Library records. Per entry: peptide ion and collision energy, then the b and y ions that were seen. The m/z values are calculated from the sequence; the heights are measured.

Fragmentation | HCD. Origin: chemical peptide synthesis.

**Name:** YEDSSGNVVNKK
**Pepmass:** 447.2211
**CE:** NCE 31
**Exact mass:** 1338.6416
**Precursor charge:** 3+
#m/z Intensität Zuordnung
147.11 449 y1
275.21 187 y2
293.11 238 b2
389.25 284 y3
423.25 235 y8++
466.76 341 y9++
488.32 546 y4
524.28 999 y10++
587.39 259 y5
588.80 413 y11++
758.45 215 y7
845.48 203 y8

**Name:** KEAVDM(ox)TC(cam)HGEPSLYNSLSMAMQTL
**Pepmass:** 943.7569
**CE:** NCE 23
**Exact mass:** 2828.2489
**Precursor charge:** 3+
#m/z Intensität Zuordnung
132.10 141 y1
233.15 827 y2
361.21 335 y3
492.25 133 y4
543.28 77 b5
637.76 374 b11++
729.80 81 b13++
781.36 107 y7
786.35 177 b14++
867.88 248 b15++
924.90 197 b16++
968.41 172 b17++
1024.96 395 b18++
1068.47 297 b19++
1133.99 330 b20++
1169.51 999 b21++
1235.03 370 b22++
1274.51 86 b11
1299.06 274 b23++

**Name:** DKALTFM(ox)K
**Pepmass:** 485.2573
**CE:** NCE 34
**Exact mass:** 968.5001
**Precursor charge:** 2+
#m/z Intensität Zuordnung
147.11 373 y1
244.13 727 b2
294.15 717 y2
315.17 610 b3
427.74 431 y7++
428.25 342 b4
441.22 467 y3
529.30 58 b5
542.26 659 y4
655.35 604 y5
676.37 87 b6
726.39 999 y6
823.40 21 b7